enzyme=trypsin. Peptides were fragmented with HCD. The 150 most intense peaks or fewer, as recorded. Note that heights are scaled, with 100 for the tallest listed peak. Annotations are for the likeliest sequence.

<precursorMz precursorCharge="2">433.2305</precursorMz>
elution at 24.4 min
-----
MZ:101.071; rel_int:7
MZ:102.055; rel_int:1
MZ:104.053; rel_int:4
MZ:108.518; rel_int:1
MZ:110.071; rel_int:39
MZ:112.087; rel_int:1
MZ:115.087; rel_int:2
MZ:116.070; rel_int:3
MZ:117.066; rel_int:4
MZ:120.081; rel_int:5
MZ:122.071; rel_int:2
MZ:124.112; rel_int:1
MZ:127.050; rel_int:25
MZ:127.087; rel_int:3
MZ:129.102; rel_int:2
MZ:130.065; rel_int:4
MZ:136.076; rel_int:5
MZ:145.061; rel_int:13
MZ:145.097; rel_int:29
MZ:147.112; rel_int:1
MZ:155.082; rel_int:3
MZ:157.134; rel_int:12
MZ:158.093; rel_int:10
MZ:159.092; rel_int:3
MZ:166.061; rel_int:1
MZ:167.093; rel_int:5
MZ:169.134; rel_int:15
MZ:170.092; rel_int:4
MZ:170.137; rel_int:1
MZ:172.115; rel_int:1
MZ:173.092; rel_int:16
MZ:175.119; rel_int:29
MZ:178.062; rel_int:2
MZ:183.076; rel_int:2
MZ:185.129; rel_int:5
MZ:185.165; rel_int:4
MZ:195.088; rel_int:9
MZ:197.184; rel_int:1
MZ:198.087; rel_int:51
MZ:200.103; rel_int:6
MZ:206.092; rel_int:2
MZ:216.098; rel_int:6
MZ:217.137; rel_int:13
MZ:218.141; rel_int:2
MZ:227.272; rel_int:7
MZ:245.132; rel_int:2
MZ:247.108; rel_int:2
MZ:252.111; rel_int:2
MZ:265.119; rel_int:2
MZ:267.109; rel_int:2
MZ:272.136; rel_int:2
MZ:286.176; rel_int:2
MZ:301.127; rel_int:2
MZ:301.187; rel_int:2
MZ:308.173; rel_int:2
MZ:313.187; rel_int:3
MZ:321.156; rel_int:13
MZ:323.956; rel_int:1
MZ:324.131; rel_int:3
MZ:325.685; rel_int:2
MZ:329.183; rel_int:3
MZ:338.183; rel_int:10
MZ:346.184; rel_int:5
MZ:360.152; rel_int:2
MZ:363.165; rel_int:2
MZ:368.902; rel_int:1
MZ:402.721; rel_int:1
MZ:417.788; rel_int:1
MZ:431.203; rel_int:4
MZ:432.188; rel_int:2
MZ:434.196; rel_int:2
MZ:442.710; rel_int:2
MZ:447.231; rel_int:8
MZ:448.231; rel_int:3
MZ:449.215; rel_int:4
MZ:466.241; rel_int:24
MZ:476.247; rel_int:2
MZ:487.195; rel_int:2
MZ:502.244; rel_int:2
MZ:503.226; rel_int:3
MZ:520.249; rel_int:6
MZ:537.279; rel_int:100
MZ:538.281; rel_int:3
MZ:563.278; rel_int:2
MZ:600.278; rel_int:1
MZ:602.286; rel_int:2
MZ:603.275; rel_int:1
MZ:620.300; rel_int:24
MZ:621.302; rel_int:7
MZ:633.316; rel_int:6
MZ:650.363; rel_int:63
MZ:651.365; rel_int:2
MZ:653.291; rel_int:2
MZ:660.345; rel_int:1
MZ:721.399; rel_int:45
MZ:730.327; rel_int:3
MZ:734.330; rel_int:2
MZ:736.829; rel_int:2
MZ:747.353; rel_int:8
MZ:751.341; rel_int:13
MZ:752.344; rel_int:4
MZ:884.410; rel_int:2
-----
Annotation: 101.071 -> immonium Q; 112.087 -> immonium R-17; 117.066 -> a1; 136.076 -> immonium Y; 145.061 -> b1; 157.134 -> int. AL-28; 158.093 -> y1-17; 175.119 -> y1; 185.129 -> int. AL; 198.087 -> b2-18; 200.103 -> int. AQ; 216.098 -> b2; 301.187 -> a3; 313.187 -> int. LAQ; 321.156 -> y2-17; 325.685 -> y5^2+; 329.183 -> b3; 338.183 -> y2; 363.165 -> int. AQY; 448.231 -> y3-18; 449.215 -> y3-17; 466.241 -> y3; 520.249 -> y4-17; 537.279 -> y4; 538.281 -> y4 M+1; 650.363 -> y5; 651.365 -> y5 M+1; 721.399 -> y6
Match: (carb)-TALAQYR - highly likely
Mass error: +1.2 ppm | Intensity explained: 55% | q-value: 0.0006